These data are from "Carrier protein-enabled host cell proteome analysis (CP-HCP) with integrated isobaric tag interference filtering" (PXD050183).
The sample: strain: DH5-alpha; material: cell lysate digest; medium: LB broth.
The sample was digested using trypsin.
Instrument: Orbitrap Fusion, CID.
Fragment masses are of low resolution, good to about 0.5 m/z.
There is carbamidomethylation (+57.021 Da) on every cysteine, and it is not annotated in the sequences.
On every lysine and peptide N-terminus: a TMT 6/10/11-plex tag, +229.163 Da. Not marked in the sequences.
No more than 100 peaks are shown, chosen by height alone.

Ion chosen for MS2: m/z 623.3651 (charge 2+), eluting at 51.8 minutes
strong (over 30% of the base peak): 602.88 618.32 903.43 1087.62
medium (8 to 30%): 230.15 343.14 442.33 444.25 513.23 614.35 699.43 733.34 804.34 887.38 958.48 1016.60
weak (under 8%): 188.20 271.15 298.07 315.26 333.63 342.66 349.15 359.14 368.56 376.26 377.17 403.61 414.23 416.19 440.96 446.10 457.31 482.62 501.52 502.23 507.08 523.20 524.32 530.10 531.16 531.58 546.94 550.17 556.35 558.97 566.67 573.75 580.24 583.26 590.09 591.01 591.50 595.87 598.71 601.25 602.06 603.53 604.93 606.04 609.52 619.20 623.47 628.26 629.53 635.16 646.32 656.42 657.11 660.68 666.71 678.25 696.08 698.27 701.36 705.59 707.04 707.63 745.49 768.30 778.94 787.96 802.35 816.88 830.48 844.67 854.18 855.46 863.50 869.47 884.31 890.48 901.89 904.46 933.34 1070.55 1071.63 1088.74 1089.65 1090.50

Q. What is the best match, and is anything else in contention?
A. IVADAMGALR, confident, 99%

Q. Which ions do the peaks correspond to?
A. 416.19 -> y4, 618.32 -> y6, 733.34 -> y7, 804.34 -> y8, 903.43 -> y9, 343.14 -> b1, 442.33 -> b2, 513.23 -> b3, 628.26 -> b4, 699.43 -> b5, 830.48 -> b6, 887.38 -> b7, 958.48 -> b8, 1071.63 -> b9, 601.25 -> y6-17, 315.26 -> a1, 614.35 -> precursor-18^2, 602.06 -> y6-17 isotope, 619.20 -> y6 isotope, 904.46 -> y9 isotope

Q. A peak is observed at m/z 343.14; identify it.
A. The annotation at m/z 343.14 is b1, which stands for the first residue (I), charge 1+.